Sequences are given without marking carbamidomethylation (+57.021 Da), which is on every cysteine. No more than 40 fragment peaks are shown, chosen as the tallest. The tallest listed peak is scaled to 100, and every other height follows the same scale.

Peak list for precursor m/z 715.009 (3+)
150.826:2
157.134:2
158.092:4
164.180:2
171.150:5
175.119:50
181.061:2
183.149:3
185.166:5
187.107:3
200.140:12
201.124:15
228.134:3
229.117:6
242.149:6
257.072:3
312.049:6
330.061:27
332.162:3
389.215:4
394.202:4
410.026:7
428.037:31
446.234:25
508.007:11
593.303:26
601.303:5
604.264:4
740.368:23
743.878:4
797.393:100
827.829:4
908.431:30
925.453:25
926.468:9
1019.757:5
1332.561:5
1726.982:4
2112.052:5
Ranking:
1. GLTNM[Oxidation]ALDDSALQGFFGVDR, probability 0.90
Mods: oxidation on M5
Chemical formula: C92H143N25O32S
Theoretical neutral mass: 2142.0052 Da
Share of listed intensity explained: 66%
Precursor neutral mass: 2142.005 Da
Order not fixed by the main ion series: G1-A6, L7-L12, V18-D19
Fragment ions: 175.119 [y1]; 389.215 [y3]; 446.234 [y4]; 593.303 [y5]; 740.368 [y6]; 797.393 [y7]; 925.453 [y8]; 604.264 [b6]; 158.092 [y1-NH3]; 908.431 [y8-NH3]; 201.124 [int. LD-CO]; 229.117 [int. LD]; 242.149 [int. LQ]; 332.162 [int. M[Oxidation]AL]

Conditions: Protease: trypsin.